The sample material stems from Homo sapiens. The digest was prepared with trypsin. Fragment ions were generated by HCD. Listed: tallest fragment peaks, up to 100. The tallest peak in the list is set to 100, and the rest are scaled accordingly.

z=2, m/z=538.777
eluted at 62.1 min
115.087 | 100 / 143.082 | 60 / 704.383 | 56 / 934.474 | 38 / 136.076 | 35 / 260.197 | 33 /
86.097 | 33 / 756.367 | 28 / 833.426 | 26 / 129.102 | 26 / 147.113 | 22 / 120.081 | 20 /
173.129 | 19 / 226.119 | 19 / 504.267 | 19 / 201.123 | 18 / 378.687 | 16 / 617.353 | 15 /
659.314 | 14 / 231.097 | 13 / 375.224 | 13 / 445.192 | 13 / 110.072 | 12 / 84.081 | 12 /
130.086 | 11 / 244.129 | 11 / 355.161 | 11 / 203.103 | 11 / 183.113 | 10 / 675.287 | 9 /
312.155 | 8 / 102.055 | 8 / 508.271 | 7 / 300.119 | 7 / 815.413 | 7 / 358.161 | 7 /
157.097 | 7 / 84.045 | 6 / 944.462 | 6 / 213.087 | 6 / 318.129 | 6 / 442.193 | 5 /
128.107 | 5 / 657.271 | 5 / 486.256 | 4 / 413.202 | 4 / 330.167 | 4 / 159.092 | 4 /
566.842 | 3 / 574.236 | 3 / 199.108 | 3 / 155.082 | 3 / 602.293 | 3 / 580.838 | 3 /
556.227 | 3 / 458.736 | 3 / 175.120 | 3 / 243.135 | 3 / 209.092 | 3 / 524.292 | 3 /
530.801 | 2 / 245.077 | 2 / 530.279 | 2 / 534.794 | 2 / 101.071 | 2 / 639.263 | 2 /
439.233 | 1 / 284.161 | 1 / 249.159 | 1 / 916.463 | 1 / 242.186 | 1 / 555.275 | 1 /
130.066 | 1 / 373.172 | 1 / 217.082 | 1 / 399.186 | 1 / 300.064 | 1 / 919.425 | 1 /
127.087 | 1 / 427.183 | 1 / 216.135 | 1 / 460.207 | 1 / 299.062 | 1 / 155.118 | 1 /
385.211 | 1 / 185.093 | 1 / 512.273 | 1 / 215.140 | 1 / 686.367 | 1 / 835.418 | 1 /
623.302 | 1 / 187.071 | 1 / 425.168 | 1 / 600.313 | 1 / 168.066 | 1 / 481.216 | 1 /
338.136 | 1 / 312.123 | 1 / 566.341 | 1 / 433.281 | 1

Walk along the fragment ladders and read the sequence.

Since the precursor at m/z 538.777 has charge 2+, its neutral mass is 1075.539 Da.

y series read C-terminus first; origin at water plus a proton (19.018):
y1 147.113: +128.095 = K
y2 260.197: +113.084 = L/I
y3 375.224: +115.027 = D
y4 504.267: +129.043 = E
y5 617.353: +113.086 = L/I
y6 704.383: +87.030 = S
y7 833.426: +129.043 = E
y8 934.474: +101.048 = T
Intact peptide (MH+) less the final y ion: 142.07 = a mass that would fit A + A

b ladder (N-terminus first), start = proton (1.007):
b(n) 143.082: +142.075 = a mass that would fit A + A
b(n) 244.129: +101.047 = T
b(n) 373.172: +129.043 = E
b(n) 460.207: +87.035 = S

Reading, N- to C-terminus: <142.075>TESLEDLK (unresolved stretches are given as masses). Leu and Ile weigh the same, so both are written L.

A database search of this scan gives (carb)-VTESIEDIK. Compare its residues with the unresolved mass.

(carb)-V accounts for the 142.075 gap (calc. 142.074).
Whole peptide: calculated 1075.540 Da, measured 1075.539.

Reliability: 99%
Ion assignments: imm. E-H2O = 84.045; imm. K-NH3 = 84.081; imm. L/I = 86.097; imm. E = 102.055; a1 = 115.087; y1-H2O = 129.102; y1-NH3 = 130.086; b1 = 143.082; y1 = 147.113; SI-CO internal = 173.129; SI-H2O internal = 183.113; SI internal = 201.123; TE-CO internal = 203.103; TE-H2O internal = 213.087; IE-CO internal = 215.140; a2 = 216.135; ES internal = 217.082; b2-H2O = 226.119; TE internal = 231.097; y2-H2O = 242.186; IE internal = 243.135; b2 = 244.129; ED internal = 245.077; y2 = 260.197; TES-H2O internal = 300.119; ESI-H2O internal = 312.155; TES internal = 318.129; ESI internal = 330.167; b3-H2O = 355.161; IED internal = 358.161; b3 = 373.172; y3 = 375.224; b4-H2O = 442.193; SIED internal = 445.192; y8-H2O++ = 458.736; b4 = 460.207; y4-H2O = 486.256; y4 = 504.267; b5-H2O = 555.275; y5 = 617.353; y6-H2O = 686.367; y6 = 704.383; y7-H2O = 815.413; y7 = 833.426; y8-H2O = 916.463; y8 = 934.474